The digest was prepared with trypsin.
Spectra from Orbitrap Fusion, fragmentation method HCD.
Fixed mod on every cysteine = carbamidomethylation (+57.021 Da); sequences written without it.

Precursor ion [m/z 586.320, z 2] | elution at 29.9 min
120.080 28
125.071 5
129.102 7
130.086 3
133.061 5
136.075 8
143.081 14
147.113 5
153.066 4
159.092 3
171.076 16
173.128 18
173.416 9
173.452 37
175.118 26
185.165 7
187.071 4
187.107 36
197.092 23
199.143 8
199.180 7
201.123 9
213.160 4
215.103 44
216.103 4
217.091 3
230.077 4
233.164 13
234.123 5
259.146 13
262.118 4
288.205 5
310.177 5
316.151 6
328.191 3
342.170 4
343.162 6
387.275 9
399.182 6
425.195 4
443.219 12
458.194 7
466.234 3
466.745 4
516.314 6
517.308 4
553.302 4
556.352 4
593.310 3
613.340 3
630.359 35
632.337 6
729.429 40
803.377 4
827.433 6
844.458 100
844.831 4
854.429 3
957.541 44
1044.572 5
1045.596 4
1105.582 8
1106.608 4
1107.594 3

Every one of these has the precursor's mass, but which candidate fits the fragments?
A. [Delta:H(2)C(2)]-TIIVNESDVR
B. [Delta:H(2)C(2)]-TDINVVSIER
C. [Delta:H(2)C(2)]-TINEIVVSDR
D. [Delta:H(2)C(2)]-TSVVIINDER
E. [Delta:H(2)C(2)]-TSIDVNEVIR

E, namely [Delta:H(2)C(2)]-TSIDVNEVIR. Number of matched b and y ions: 2 for A, 2 for B, 2 for C, 4 for D and 12 for E.

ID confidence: 0.85
Peak annotations:
173.128,internal-SI-CO
175.118,y1
185.165,internal-VI-CO
187.107,a2
197.092,b2-H2O
201.123,internal-SI
213.160,internal-VI
215.103,b2
288.205,y2
310.177,b3-H2O
316.151,internal-SID
328.191,b3
343.162,internal-VNE
387.275,y3
443.219,b4
458.194,internal-DVNE
516.314,y4
613.340,y5-NH3
630.359,y5
729.429,y6
827.433,y7-NH3
844.458,y7
957.541,y8
1044.572,y9